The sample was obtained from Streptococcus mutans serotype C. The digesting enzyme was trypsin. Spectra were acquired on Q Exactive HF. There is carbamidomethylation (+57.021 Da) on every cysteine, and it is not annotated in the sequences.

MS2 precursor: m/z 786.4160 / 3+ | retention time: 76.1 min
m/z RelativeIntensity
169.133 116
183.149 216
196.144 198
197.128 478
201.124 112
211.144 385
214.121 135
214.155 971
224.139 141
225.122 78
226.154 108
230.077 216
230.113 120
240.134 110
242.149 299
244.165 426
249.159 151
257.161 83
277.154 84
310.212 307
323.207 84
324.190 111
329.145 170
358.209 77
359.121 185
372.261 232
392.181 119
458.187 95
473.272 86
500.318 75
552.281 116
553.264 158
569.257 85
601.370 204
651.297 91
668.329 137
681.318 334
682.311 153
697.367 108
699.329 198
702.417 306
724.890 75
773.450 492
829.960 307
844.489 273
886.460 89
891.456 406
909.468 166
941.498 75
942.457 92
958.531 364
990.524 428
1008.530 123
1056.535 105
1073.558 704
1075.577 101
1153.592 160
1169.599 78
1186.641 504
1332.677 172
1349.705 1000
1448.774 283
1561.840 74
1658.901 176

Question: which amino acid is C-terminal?
The residue is lysine (K).

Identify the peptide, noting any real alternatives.
QIVNDEPLVYLDNAATTQKPK - very strong, 99%

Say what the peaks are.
{"internal PL-CO": 183.149, "internal PL": 211.144, "internal VN": 214.121, "a2+": 214.155, "b2-H2O+": 224.139, "b2-NH3+": 225.122, "y2-H2O+": 226.154, "internal ND": 230.077, "internal TQ": 230.113, "b2+": 242.149, "y2+": 244.165, "internal YL-CO": 249.159, "internal QK": 257.161, "internal YL": 277.154, "internal PLV": 310.212, "b3-H2O+": 323.207, "b3-NH3+": 324.190, "internal VND": 329.145, "internal TQK": 358.209, "internal NDE": 359.121, "y3+": 372.261, "internal YLD": 392.181, "internal VNDE": 458.187, "internal PLVY": 473.272, "y4+": 500.318, "b5-H2O+": 552.281, "b5-NH3+": 553.264, "y5+": 601.370, "b6-H2O+": 681.318, "b6+": 699.329, "y6+": 702.417, "y13++": 724.890, "y7+": 773.450, "y15++": 829.960, "y8+": 844.489, "b8-H2O+": 891.456, "b8+": 909.468, "y9-NH3+": 941.498, "y9+": 958.531, "b9-H2O+": 990.524, "b9+": 1008.530, "y10-NH3+": 1056.535, "y10+": 1073.558, "b10-H2O+": 1153.592, "y11+": 1186.641, "y12-NH3+": 1332.677, "y12+": 1349.705, "y13+": 1448.774, "y15+": 1658.901}